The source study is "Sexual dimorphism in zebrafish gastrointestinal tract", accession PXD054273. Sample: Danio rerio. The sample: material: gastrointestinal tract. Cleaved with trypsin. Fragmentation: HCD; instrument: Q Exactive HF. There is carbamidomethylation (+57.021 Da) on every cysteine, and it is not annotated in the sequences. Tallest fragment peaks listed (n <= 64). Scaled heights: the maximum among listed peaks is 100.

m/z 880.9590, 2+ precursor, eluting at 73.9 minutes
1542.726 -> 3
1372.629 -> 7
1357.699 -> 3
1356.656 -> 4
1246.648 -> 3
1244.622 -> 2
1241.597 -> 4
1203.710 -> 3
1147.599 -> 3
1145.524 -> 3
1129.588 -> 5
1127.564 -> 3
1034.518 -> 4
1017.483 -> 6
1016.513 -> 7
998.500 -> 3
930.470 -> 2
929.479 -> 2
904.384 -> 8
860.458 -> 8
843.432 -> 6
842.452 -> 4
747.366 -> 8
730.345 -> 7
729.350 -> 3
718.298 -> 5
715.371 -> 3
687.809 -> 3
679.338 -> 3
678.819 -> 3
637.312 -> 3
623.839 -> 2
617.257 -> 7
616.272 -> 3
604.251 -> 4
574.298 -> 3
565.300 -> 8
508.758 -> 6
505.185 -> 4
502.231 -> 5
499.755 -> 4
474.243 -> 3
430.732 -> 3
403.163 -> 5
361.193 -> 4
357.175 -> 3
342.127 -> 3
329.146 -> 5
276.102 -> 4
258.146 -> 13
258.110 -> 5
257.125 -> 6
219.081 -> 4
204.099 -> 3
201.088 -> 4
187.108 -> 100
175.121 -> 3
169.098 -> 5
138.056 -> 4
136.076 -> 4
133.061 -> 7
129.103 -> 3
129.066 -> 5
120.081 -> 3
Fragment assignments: 187.108 = y2; 258.146 = y3; 257.125 = b2; 747.366 = b6; 860.458 = b7; 1034.518 = b9; 1147.599 = b10; 169.098 = y2-18; 403.163 = b3-17; 502.231 = b4-17; 616.272 = b5-18; 617.257 = b5-17; 729.350 = b6-18; 730.345 = b6-17; 842.452 = b7-18; 843.432 = b7-17; 929.479 = b8-18; 930.470 = b8-17; 1016.513 = b9-18; 1017.483 = b9-17; 1129.588 = b10-18; 1357.699 = b13-17; 129.066 = internal GA; 201.088 = internal AE; 258.110 = internal GAE; 329.146 = internal GAEA; 357.175 = internal VGAE; 136.076 = imm Y
Rank 1: QQYVDLISSLVGAEAPA
Probability correct: 99%
Mass error: +2.4 ppm
Bond coverage: 7 of 16
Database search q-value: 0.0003
From protein: Enoyl-CoA delta isomerase 2 (eci2, A0A8M1N0S4)
Position in protein: 109-125
Protein's organism: Danio rerio
Measured neutral mass: 1759.903 Da
Termini: one end was not made by the enzyme